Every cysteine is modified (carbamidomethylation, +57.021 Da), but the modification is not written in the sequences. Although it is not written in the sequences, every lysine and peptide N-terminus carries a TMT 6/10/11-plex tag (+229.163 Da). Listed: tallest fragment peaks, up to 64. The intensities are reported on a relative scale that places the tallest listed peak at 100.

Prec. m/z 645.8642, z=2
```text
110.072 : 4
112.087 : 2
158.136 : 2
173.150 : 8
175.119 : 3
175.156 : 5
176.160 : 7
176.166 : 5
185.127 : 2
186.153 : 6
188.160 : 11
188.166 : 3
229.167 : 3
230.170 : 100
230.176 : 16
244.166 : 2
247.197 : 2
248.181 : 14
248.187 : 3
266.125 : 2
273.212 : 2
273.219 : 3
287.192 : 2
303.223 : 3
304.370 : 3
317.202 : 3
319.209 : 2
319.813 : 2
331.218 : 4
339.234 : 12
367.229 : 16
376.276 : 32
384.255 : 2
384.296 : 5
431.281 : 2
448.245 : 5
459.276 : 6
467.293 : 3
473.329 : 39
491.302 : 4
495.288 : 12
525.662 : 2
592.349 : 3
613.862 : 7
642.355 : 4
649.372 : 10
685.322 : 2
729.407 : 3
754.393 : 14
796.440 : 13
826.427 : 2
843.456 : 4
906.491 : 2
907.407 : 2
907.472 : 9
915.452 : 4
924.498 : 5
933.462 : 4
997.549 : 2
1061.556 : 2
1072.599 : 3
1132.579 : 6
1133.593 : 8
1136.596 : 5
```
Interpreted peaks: y1 376.276, y2 491.302, y3 592.349, y4 649.372, y5 796.440, y6 924.498, b1 367.229, b2 495.288, b3 642.355, b6 915.452, y6-18 906.491, y6-17 907.472, a1 339.234, a2 467.293, imm H 110.072, tag ion 230.170
Top hit: HQFGTDK, 99%
Modified residues: only the fixed ones
Molecular formula: C52[13C]8H93N13[15N]2O16
Monoisotopic mass: 1289.7134 Da
Precursor mass error: +0.4 ppm
Bonds covered: 6 of 6
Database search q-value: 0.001
Taxon: Homo sapiens

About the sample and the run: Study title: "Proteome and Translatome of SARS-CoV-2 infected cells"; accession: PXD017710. The biological source of the sample is Homo sapiens. Recorded for this sample: run type: fraction series; material: cells; fraction: 4. The peptides result from digestion with trypsin. Data were collected with HCD fragmentation on Q Exactive HF.